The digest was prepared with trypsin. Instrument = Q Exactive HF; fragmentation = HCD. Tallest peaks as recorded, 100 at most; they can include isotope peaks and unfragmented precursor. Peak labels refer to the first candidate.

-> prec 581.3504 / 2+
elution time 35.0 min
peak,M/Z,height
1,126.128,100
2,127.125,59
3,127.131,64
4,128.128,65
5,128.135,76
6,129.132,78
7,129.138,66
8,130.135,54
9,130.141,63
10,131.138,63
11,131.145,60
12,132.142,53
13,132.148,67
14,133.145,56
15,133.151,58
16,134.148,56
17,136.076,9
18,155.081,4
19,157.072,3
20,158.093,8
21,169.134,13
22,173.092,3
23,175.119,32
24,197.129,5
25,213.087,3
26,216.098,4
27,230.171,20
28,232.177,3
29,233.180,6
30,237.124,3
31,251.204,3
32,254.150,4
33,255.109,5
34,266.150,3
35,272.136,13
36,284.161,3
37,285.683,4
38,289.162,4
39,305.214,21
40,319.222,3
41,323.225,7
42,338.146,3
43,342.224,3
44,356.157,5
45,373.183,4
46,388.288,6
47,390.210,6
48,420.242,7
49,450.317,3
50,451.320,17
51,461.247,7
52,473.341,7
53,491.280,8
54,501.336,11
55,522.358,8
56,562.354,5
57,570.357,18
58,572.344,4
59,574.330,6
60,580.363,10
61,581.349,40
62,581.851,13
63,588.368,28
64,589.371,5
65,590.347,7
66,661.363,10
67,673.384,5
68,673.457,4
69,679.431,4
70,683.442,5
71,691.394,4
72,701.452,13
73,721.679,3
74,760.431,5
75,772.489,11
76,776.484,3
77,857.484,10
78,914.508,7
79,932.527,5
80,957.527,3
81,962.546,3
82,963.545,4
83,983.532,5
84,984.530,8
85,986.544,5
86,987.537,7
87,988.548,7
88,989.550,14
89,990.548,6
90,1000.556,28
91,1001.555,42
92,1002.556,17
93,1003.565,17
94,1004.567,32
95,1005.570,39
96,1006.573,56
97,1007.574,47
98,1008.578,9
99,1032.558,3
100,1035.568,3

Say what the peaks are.
reporter	126.128
reporter	129.132
reporter	128.135
reporter	132.148
reporter	129.138
reporter	128.128
reporter	127.131
reporter	130.141
reporter	131.138
reporter	131.145
reporter	127.125
reporter	133.151
reporter	133.145
reporter	134.148
reporter	130.135
reporter	132.142
p++	581.349
y_1	175.119
b_3	588.368
intact tag	305.214
b_3-H2O	570.357
p++ isotope	581.851
y_2-NH3	272.136
b_4	701.452
b_5	772.489
b_2	501.336
y_6	661.363
y_1-NH3	158.093
a_2	473.341
y_4	461.247
y_5	574.330
y_3	390.210
y_7	760.431
b_4-H2O	683.442
b_3 isotope	589.371
y_3-NH3	373.183
a_4	673.457
p-H2O++	572.344
y_2	289.162

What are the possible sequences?
[+304.2071]-PVSIATNR
Confidence in the match: secure

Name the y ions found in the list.
y1, y2, y3, y4, y5, y6 and y7.